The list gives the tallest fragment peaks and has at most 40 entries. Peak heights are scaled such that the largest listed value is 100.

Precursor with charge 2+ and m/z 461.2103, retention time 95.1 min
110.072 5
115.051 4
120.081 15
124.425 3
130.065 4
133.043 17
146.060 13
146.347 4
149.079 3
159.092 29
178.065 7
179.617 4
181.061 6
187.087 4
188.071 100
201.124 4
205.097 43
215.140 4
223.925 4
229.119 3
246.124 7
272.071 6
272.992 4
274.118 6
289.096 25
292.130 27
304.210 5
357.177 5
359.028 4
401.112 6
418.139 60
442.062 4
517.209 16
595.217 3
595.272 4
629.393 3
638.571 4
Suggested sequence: C(cam)QEVISW
Confidence: very high
Modified residues: carbamidomethylation on C1
Chemical formula: C40H60N10O13S
Error: -0.2 ppm
Matched intensity: 54%
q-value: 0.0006
Observed mass: 920.406 Da
Order taken from the database: C1-Q2
Interpreted peaks:
a1+: 133.043
imm(W): 159.092
y1-H2O+: 187.087
int. IS: 201.124
y1+: 205.097
int. EV: 229.119
b2-NH3+: 272.071
y2-H2O+: 274.118
b2+: 289.096
y2+: 292.130
int. QEV: 357.177
b3-NH3+: 401.112
b3+: 418.139
b4+: 517.209

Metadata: In terms of species, the sample is from Homo sapiens. Label-free quantitative proteomics of microvessels isolated from human brain samples to measure drug-metabolizing enzymes, transporters and other proteins for use in physiologically based pharmacokinetic models. The samples are individual donor brains. Conditions of this sample: material: brain microvessels; extract: tryptic peptides (FASP). Cleaved with trypsin. The peptide ions were fragmented by HCD; the mass spectrometer was Q Exactive HF.